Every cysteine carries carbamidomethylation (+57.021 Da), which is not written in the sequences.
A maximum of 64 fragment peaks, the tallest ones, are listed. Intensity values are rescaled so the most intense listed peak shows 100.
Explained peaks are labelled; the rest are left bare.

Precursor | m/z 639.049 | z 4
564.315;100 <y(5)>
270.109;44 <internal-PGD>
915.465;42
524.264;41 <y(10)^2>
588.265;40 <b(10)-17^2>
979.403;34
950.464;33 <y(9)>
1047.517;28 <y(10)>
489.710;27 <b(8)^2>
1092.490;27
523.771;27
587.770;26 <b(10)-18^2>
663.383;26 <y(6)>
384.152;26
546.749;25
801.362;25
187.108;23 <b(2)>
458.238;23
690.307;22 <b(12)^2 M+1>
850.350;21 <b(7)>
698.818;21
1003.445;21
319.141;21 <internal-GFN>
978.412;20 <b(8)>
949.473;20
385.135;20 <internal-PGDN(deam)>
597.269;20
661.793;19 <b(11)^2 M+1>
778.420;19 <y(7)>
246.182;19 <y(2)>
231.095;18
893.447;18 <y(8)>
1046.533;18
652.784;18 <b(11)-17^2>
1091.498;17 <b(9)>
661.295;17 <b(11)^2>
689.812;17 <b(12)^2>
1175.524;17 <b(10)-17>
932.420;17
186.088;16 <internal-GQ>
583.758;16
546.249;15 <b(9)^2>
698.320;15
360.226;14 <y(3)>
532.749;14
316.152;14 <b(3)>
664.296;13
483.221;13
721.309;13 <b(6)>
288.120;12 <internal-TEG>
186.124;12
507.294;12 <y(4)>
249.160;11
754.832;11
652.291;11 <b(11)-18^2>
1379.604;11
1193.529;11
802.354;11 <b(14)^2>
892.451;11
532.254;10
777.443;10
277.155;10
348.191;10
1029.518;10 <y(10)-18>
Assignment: SVEMHHEQLTEGQPGDN(deam)VGFNVK (tentative, 60%)

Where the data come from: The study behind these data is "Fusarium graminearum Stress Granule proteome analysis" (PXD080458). Sample from Fusarium graminearum. Recorded for this sample: extract: stress granule-enriched fraction. Proteolytic enzyme: trypsin. Acquisition instrument: Q Exactive.